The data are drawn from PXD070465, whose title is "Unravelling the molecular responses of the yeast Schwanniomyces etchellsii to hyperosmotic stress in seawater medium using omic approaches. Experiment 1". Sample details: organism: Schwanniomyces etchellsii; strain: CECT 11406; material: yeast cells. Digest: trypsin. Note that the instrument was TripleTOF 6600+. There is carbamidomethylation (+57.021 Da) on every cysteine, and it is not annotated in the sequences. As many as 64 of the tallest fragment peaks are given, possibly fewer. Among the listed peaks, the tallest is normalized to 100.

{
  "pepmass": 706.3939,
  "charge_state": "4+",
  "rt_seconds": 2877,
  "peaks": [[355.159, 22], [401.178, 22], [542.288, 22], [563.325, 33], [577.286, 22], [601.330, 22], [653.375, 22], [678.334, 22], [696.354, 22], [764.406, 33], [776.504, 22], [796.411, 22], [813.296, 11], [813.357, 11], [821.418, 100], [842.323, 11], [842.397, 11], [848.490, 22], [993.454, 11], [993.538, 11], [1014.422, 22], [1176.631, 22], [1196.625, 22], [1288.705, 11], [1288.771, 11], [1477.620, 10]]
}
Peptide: EIVEAATVVDTPPLVIVGVVGYVETPR (tentative, 60%)
Observed mass: 2821.546 Da
Assignments:
  542.288 b5
  601.330 y5
  696.354 b7-H2O
  764.406 y6
  821.418 y7
  1288.705 y12